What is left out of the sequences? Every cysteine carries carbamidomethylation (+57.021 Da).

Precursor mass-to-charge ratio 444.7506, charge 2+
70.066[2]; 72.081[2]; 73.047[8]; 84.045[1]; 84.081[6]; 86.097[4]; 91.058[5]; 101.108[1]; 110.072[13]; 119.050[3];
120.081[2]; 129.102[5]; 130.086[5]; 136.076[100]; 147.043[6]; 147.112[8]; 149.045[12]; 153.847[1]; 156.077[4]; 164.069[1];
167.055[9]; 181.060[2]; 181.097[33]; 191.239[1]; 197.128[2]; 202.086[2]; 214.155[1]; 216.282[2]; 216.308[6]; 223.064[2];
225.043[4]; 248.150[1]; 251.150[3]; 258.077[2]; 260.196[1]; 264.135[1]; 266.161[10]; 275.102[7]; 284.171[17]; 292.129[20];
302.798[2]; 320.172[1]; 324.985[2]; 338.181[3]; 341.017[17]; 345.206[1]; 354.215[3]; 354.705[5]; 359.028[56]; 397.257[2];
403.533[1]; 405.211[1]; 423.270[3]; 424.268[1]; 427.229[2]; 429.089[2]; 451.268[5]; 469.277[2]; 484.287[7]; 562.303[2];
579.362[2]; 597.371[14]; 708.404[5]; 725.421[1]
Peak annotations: 147.112 y(1); 284.171 y(2); 397.257 y(3); 484.287 y(4); 597.371 y(5); 292.129 b(2); 405.211 b(3); 129.102 y(1)-H2O; 130.086 y(1)-NH3; 266.161 y(2)-H2O; 579.362 y(5)-H2O; 708.404 y(6)-NH3; 354.215 y(6)-H2O(2+); 354.705 y(6)-NH3(2+); 275.102 b(2)-NH3; 264.135 a(2); 251.150 internal-IH; 320.172 internal-SIH-H2O; 338.181 internal-SIH; 451.268 internal-LSIH; 84.045 Imm-Q-NH3; 84.081 Imm-K-NH3; 86.097 Imm-L/I; 101.108 Imm-K; 110.072 Imm-H; 136.076 Imm-Y
Peptide: YQLSIHK [0.99]
Mods: none; Calculated mass: 887.4865 Da; Backbone bonds with an ion: 5 of 6; Taxon: Mus musculus; Observed mass: 887.487 Da; Order not fixed by the main ion series: Y1-Q2

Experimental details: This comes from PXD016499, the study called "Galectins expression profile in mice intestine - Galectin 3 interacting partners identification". Organism: Mus musculus. The sample: strain: C57BL/6; material: jejunum enterocytes. The digestion used trypsin. Fragment ions were generated by HCD.